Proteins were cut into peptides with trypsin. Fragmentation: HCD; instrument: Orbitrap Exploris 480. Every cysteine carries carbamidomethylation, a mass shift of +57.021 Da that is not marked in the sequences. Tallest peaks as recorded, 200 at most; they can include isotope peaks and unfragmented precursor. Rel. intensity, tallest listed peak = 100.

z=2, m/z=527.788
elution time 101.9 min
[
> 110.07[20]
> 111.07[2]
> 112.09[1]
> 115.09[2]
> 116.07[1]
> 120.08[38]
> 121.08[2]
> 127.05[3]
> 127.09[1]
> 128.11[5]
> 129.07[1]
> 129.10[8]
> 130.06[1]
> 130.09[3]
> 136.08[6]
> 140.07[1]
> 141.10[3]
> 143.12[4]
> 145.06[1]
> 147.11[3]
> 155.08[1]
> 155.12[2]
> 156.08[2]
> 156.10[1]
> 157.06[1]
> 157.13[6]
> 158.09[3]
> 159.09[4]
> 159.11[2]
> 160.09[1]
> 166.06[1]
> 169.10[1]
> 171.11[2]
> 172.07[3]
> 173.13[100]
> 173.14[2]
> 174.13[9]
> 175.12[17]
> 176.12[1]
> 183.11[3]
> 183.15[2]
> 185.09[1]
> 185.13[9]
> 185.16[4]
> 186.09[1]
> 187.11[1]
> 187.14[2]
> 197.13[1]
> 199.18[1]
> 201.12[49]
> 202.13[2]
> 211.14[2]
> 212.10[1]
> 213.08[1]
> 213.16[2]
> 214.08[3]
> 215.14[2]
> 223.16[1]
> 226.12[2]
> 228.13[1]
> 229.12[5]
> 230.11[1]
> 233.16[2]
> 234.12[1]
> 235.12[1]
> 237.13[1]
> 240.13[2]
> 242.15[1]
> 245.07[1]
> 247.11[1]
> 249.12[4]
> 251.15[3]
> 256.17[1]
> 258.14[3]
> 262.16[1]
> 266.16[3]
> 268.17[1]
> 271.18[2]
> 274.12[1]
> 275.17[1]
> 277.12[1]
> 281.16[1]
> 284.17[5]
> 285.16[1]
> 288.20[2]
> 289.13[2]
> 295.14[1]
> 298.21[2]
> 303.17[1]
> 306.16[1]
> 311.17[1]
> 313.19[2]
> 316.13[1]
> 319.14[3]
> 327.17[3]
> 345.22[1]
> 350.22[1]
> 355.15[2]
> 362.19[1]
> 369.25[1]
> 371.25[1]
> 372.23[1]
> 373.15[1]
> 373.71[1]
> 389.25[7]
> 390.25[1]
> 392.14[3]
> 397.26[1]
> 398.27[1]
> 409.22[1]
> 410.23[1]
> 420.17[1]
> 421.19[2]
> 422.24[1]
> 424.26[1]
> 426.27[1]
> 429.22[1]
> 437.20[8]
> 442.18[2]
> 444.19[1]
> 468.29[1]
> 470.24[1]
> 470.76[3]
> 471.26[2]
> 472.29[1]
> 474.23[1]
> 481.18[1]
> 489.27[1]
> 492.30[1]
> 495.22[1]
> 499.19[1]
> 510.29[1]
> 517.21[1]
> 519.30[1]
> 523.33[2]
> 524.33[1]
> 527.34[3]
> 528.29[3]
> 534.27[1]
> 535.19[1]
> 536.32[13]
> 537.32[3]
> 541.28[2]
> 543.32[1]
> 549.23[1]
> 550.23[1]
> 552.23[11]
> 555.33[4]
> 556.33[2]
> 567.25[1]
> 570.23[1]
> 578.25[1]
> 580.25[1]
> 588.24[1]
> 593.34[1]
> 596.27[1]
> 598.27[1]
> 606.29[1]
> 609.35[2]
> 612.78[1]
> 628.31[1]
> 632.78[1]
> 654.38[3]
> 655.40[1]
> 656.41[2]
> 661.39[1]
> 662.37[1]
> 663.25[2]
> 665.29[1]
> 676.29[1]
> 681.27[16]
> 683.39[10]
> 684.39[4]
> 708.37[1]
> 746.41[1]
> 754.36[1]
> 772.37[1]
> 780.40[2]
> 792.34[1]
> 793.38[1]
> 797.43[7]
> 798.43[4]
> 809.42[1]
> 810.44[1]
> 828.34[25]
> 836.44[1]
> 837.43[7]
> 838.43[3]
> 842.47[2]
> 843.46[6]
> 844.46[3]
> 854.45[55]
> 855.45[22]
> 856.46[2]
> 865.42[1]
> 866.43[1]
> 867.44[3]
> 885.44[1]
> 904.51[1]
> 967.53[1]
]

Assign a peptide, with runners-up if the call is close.
1. SLGNFFTIR, probability 99%

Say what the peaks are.
mz,ion
175.12,y1
288.20,y2
389.25,y3
536.32,y4
683.39,y5
797.43,y6
854.45,y7
967.53,y8
201.12,b2
258.14,b3
158.09,y1-NH3
271.18,y2-NH3
780.40,y6-NH3
836.44,y7-H2O
837.43,y7-NH3
183.11,b2-H2O
240.13,b3-H2O
173.13,a2
143.12,LG-CO internal
171.11,LG internal
172.07,GN internal
187.14,TI-CO internal
197.13,TI-H2O internal
215.14,TI internal
249.12,FT internal
295.14,FF internal
319.14,GNF internal
112.09,imm(R-NH3)
120.08,imm(F)
121.08,imm(F)+i
174.13,a2+i
176.12,y1+i
202.13,b2+i
390.25,y3+i
537.32,y4+i
684.39,y5+i
798.43,y6+i
838.43,y7-NH3+i
855.45,y7+i
856.46,y7+2i
Looks chimeric with: DLFEDMMR [z=2] - b2 229.12, y2 306.16, y3 437.20, y4 552.23, y5 681.27, y6 828.34